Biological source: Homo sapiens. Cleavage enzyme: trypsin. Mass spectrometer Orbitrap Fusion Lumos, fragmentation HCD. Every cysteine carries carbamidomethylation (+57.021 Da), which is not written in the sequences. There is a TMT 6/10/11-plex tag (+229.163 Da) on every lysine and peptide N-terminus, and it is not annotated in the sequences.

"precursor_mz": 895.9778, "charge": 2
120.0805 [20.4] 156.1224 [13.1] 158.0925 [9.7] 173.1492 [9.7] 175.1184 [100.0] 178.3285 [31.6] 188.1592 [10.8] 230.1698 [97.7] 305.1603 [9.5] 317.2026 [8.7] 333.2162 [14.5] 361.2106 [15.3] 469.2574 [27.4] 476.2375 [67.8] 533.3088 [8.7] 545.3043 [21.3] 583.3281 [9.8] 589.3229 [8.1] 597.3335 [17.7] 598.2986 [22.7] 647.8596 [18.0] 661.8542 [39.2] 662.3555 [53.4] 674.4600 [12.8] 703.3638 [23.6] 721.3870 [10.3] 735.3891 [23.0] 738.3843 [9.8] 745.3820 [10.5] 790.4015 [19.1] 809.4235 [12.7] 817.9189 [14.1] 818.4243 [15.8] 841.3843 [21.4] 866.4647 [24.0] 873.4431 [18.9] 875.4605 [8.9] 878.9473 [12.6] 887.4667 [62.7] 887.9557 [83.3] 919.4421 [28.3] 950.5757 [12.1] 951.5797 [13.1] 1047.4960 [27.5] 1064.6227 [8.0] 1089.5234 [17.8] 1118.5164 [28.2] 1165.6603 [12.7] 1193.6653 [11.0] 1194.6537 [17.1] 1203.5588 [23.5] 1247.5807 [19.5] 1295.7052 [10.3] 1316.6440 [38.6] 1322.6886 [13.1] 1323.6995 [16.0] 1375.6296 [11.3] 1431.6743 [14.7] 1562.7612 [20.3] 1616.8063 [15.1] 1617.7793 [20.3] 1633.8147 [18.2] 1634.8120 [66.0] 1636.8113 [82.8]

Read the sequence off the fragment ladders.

Since the precursor at m/z 895.9778 has charge 2+, its neutral mass is 1789.941 Da.

y ladder as read from the C-terminus, with water plus a proton (19.018) as the base:
y1 175.1184: +156.1006 = R
y3 469.2574: +294.1390 = maybe F + F
y4 598.2986: +129.0412 = E
y6 841.3843: +243.0857 = maybe D + Q, or E + N, or G + W; order not shown
From the last y ion up to MH+: 949.56 = unidentified residues

b ions, from the N-terminus, starting at a proton (1.007):
b1 317.2026: +316.1953 = S with the terminal +229.16
b2 674.4600: +357.2574 = K(+229.16)
b4 950.5757: +276.1157 = maybe E + F; order not shown
b5 1064.6227: +114.0470 = N
b6 1193.6653: +129.0426 = E
b7 1322.6886: +129.0233 = E
Whole peptide (MH+, less water) minus the last b ion: 450.25 = unidentified residues

What the steps support is SK<276.1157>NEE<294.1390>R; they leave the rest open.

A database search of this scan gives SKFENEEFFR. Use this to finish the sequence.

- FE: calculated 276.111, observed 276.1157
- FF: calculated 294.137, observed 294.1390
Total: 1789.940 Da calculated, 1789.941 Da from the precursor.

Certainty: very high, 99%
Ion assignments: y1 (175.1184); y3 (469.2574); y4 (598.2986); y6 (841.3843); b1 (317.2026); b2 (674.4600); b4 (950.5757); b5 (1064.6227); b6 (1193.6653); b6²⁺ (597.3335); b7 (1322.6886); b7²⁺ (661.8542); b8²⁺ (735.3891); y1-NH3 (158.0925); y2-NH3 (305.1603); a6 (1165.6603); parent-NH3²⁺ (887.4667); imm F (120.0805); intact tag (230.1698); b7²⁺+i (662.3555); b4+i (951.5797); b7+i (1323.6995)
Probably mixed in: MDLNSEQAEQLER (2+), giving b2 (476.2375); y4 (545.3043); b3 (589.3229); b4 (703.3638); y6 (745.3820); b5 (790.4015); y7 (873.4431); b6 (919.4421); b7 (1047.4960); y9 (1089.5234); y10 (1203.5588); b9 (1247.5807); y11 (1316.6440); b10 (1375.6296); y12 (1431.6743)